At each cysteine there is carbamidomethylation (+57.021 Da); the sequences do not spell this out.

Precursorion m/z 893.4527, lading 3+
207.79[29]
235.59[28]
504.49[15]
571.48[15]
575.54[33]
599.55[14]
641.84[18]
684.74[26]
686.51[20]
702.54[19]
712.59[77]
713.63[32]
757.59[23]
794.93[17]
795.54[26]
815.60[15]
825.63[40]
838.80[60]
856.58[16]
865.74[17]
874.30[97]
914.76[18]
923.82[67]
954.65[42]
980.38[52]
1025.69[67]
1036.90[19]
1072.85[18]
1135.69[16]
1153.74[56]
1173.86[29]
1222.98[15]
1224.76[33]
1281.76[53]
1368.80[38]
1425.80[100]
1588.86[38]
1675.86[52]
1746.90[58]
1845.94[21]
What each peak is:
1425.80: y14
874.30: y17^2
712.59: y6
923.82: y18^2
1025.69: y9
838.80: y16^2
1746.90: y17
1153.74: y10
1281.76: y12
980.38: y19^2
1675.86: y16
954.65: y8
825.63: y7
1368.80: y13
1588.86: y15
1224.76: y11
575.54: y5
684.74: y13^2
757.59: y22-H2O^3
1845.94: y18
1036.90: y20^2
702.54: b7-H2O
914.76: y18-H2O^2 or b9-H2O
794.93: y15^2
865.74: y17-NH3^2
1135.69: y10-H2O or y22-H2O^2
1222.98: y24^2
815.60: b8-H2O or y24^3
504.49: y4
Match: SFVGDTLLVASYGSGAQAEIHAETVR
Conf.: 0.99
Modified residues: none | Explained intensity: 83% | Cleavages seen: 18 of 25 | Neutral mass: 2677.336 Da | Stretches of unproven order: S1-F2, V3-T6, E23-R26

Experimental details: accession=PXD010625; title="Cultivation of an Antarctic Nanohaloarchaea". Sample conditions: run type: fraction series; organism: Candidatus Nanohaloarchaeum antarcticus with Halorubrum lacusprofundi (enrichment co-culture); material: cells (whole cell protein extract); extract: SDS-PAGE gel slice, in-gel trypsin digest; fraction: gel slice 52-95 kDa. The sample was digested using trypsin. Spectra were acquired on Orbitrap Fusion Lumos. Fragments were measured at unit resolution, so match them within 0.5 m/z.